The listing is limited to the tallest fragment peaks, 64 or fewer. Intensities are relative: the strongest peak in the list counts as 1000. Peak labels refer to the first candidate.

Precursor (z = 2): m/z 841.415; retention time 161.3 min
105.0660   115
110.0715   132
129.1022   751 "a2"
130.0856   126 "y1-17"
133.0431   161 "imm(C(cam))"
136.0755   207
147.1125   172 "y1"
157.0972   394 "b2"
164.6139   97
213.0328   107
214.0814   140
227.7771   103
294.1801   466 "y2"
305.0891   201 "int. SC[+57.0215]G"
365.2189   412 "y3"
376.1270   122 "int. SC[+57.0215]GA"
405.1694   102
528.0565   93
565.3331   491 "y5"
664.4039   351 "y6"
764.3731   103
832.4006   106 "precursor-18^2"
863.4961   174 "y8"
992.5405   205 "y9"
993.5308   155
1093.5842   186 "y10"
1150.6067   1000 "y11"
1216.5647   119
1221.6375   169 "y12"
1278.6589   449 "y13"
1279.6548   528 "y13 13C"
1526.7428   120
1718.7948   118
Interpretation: GVSC[+57.0215]GAGTEAQVSLAFK [secure, 99%]
Modifications: carbamidomethylation on C4; Molecular formula: C71H116N20O25S; Bonds covered: 12 of 16; Organism: Homo sapiens; Measured neutral mass: 1680.815 Da; Order not shown by the fragments: G1-V2, S3-C4, A10-Q11, S13-L14

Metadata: The sample was obtained from Homo sapiens. Recorded for this sample: fraction: 05. Enzyme used for proteolysis: trypsin. Fragmentation was done with HCD.